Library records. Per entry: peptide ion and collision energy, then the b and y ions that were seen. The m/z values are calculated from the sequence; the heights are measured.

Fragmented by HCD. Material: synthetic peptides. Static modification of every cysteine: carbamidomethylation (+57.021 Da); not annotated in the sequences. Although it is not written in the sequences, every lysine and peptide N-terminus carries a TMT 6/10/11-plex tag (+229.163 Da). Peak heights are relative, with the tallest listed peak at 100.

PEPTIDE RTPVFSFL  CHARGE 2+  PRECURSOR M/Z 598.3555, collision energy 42
(132.102, 48.0) y1
(279.170, 80.0) y2
(342.224, 58.0) b4(2+)
(386.271, 90.0) b1
(415.758, 100.0) b5(2+)
(459.274, 85.0) b6(2+)
(487.319, 11.0) b2
(532.808, 18.0) b7(2+)
(683.440, 62.0) b4
(830.509, 32.0) b5
(917.541, 39.0) b6
(1064.609, 5.0) b7

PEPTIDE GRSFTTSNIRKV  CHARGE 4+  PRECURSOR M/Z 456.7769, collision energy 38
(118.086, 8.2) y1
(222.150, 31.8) b2(2+)
(265.666, 8.2) b3(2+)
(287.192, 7.1) b1
(372.768, 10.6) y4(2+)
(389.724, 8.2) b5(2+)
(429.790, 8.2) y5(2+)
(432.261, 97.7) y9(3+)
(440.248, 16.5) b6(2+)
(450.588, 15.3) b10(3+)
(473.306, 38.8) y6(2+)
(475.344, 65.9) y2
(483.764, 30.6) b7(2+)
(513.305, 55.3) y11(3+)
(523.830, 75.3) y7(2+)
(540.785, 100.0) b8(2+)
(574.353, 81.2) y8(2+)
(597.327, 20.0) b9(2+)
(647.888, 20.0) y9(2+)
(675.378, 5.9) b10(2+)
(691.404, 21.2) y10(2+)
(1080.564, 4.7) b8

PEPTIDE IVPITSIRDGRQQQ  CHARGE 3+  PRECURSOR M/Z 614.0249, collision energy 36
(147.076, 18.0) y1
(275.135, 3.0) y2
(343.254, 39.0) b1
(403.194, 2.0) y3
(442.323, 100.0) b2
(444.226, 3.0) y7(2+)
(500.768, 4.0) y8(2+)
(539.375, 3.0) b3
(544.284, 3.0) y9(2+)
(555.366, 11.0) b8(2+)
(559.295, 2.0) y4
(594.808, 3.0) y10(2+)
(612.879, 32.0) b9(2+)
(616.316, 36.0) y5
(641.390, 4.0) b10(2+)
(651.350, 1.0) y11(2+)
(652.460, 26.0) b4
(699.876, 29.0) y12(2+)
(719.441, 6.0) b11(2+)
(731.343, 17.0) y6
(749.410, 24.0) y13(2+)
(753.507, 7.0) b5
(840.539, 6.0) b6
(847.499, 1.0) b13(2+)
(953.623, 1.0) b7
(1398.745, 1.0) y12

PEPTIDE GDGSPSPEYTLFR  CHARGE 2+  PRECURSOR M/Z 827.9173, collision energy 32
(175.119, 3.0) y1
(402.219, 4.0) b2
(546.272, 2.0) b4
(699.382, 1.0) y5
(730.357, 2.0) b6
(828.425, 100.0) y6
(956.452, 1.0) b8

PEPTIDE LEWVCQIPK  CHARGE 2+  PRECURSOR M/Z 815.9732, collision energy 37
(343.254, 16.0) b1
(376.276, 10.0) y1
(472.297, 38.0) b2
(473.328, 100.0) y2
(586.413, 9.0) y3
(658.376, 25.0) b3
(714.471, 3.0) y4
(757.445, 19.0) b4
(874.502, 10.0) y5
(917.475, 10.0) b5
(973.570, 5.0) y6
(1045.534, 23.0) b6
(1158.618, 12.0) b7
(1159.650, 11.0) y7
(1288.692, 2.0) y8

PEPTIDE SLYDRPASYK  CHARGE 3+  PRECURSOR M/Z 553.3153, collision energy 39
(317.202, 31.0) b1
(376.276, 56.0) y1
(397.734, 18.0) y5(2+)
(430.286, 58.0) b2
(432.742, 87.0) b5(2+)
(475.785, 100.0) y6(2+)
(481.269, 3.0) b6(2+)
(516.787, 4.0) b7(2+)
(533.298, 8.0) y7(2+)
(539.339, 46.0) y2
(560.303, 5.0) b8(2+)
(593.350, 43.0) b3
(614.830, 11.0) y8(2+)
(626.371, 70.0) y3
(641.835, 7.0) b9(2+)
(671.372, 14.0) y9(2+)
(697.408, 35.0) y4
(708.377, 80.0) b4
(794.461, 86.0) y5
(864.478, 3.0) b5

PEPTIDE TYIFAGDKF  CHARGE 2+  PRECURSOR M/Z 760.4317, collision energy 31
(331.218, 34.0) b1
(494.281, 48.0) b2
(523.344, 100.0) y2
(607.365, 61.0) b3
(638.371, 7.0) y3
(677.892, 30.0) b8(2+)
(695.393, 39.0) y4
(754.434, 46.0) b4
(766.430, 49.0) y5
(825.471, 28.0) b5
(882.492, 9.0) b6
(913.498, 83.0) y6
(997.519, 94.0) b7
(1026.582, 35.0) y7
(1189.646, 43.0) y8

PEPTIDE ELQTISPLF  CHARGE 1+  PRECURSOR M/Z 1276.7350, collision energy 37
(279.170, 2.0) y2
(359.213, 64.0) b1
(376.223, 4.0) y3
(463.255, 2.0) y4
(472.297, 52.0) b2
(600.355, 100.0) b3
(701.403, 97.0) b4
(814.487, 28.0) b5
(901.519, 24.0) b6
(998.572, 2.0) b7
(1111.656, 1.0) b8

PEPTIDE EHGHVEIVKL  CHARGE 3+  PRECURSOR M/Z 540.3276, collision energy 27
(345.680, 76.0) b4(2+)
(351.260, 1.0) y4(2+)
(359.213, 2.0) b1
(395.214, 52.0) b5(2+)
(459.735, 100.0) b6(2+)
(465.315, 3.0) y6(2+)
(489.360, 36.0) y2
(516.277, 56.0) b7(2+)
(533.845, 5.0) y7(2+)
(553.293, 9.0) b3
(562.355, 2.0) y8(2+)
(565.811, 20.0) b8(2+)
(588.428, 42.0) y3
(630.885, 3.0) y9(2+)
(690.352, 14.0) b4
(701.512, 27.0) y4
(789.421, 2.0) b5
(830.555, 38.0) y5
(929.623, 11.0) y6

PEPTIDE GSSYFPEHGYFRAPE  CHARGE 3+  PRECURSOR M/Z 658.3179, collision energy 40
(148.060, 1.0) y1
(245.113, 28.0) y2
(287.192, 5.0) b1
(316.150, 5.0) y3
(374.224, 11.0) b2
(461.256, 67.0) b3
(472.251, 5.0) y4
(488.735, 19.0) y8(2+)
(567.775, 2.0) b8(2+)
(601.783, 2.0) y10(2+)
(619.320, 12.0) y5
(624.319, 100.0) b4
(677.817, 1.0) b10(2+)
(771.387, 46.0) b5
(782.383, 12.0) y6
(839.405, 54.0) y7
(868.440, 2.0) b6
(976.464, 19.0) y8
(997.483, 12.0) b7
(1105.506, 6.0) y9
(1202.559, 10.0) y10

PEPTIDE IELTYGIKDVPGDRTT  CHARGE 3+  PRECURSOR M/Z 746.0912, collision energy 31
(221.113, 7.7) y2
(343.254, 28.2) b1
(377.214, 61.5) y3
(472.297, 25.6) b2
(585.381, 12.8) b3
(609.338, 10.3) y9(2+)
(646.315, 33.3) y6
(665.880, 2.6) y10(2+)
(686.429, 15.4) b4
(688.931, 15.4) b8(2+)
(694.391, 10.3) y11(2+)
(745.384, 100.0) y7
(775.922, 7.7) y12(2+)
(795.979, 41.0) b10(2+)
(826.446, 7.7) y13(2+)
(849.492, 5.1) b5
(860.411, 7.7) y8
(882.988, 7.7) y14(2+)
(906.513, 7.7) b6
(930.530, 25.6) b13(2+)
(947.510, 10.3) y15(2+)
(1019.597, 5.1) b7

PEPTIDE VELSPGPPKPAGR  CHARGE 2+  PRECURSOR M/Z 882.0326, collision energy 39
(175.119, 16.0) y1
(329.239, 47.0) b1
(400.230, 30.0) y4
(458.281, 100.0) b2
(571.365, 49.0) b3
(658.397, 59.0) b4
(682.421, 13.0) b9(2+)
(951.594, 15.0) y7
(1008.615, 15.0) y8
(1105.668, 58.0) y9
(1192.700, 41.0) y10
(1305.784, 20.0) y11
(1434.827, 26.0) y12

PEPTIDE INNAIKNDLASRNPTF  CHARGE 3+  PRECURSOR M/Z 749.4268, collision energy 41
(166.086, 8.0) y1
(267.134, 19.0) y2
(343.254, 46.0) b1
(364.187, 23.0) y3
(457.297, 31.0) b2
(478.230, 3.0) y4
(556.863, 18.0) b6(2+)
(571.340, 48.0) b3
(613.885, 11.0) b7(2+)
(634.331, 6.0) y5
(642.377, 50.0) b4
(671.398, 100.0) b8(2+)
(721.363, 10.0) y6
(727.940, 21.0) b9(2+)
(746.409, 5.0) y11(2+)
(755.461, 29.0) b5
(763.459, 17.0) b10(2+)
(792.400, 13.0) y7
(802.952, 4.0) y12(2+)
(806.975, 9.0) b11(2+)
(838.470, 3.0) y13(2+)
(885.025, 2.0) b12(2+)
(895.492, 4.0) y14(2+)
(905.484, 54.0) y8
(952.513, 8.0) y15(2+)
(1020.511, 8.0) y9
(1134.554, 13.0) y10
(1491.812, 3.0) y11

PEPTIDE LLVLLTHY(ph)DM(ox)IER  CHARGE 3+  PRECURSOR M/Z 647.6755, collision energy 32
(175.119, 44.0) y1
(304.162, 9.0) y2
(343.254, 12.0) b1
(417.246, 6.0) y3
(456.338, 24.0) b2
(510.344, 15.0) b7(2+)
(530.202, 53.0) y7(2+)
(555.407, 70.0) b3
(564.281, 13.0) y4
(580.726, 52.0) y8(2+)
(631.859, 18.0) b8(2+)
(637.268, 12.0) y9(2+)
(668.491, 100.0) b4
(679.308, 11.0) y5
(689.373, 40.0) b9(2+)
(693.810, 4.0) y10(2+)
(762.890, 15.0) b10(2+)
(781.575, 59.0) b5
(799.886, 4.0) y12(2+)
(819.432, 9.0) b11(2+)
(882.623, 37.0) b6
(883.954, 10.0) b12(2+)
(922.338, 34.0) y6
(1059.396, 22.0) y7
(1160.444, 13.0) y8
(1273.528, 3.0) y9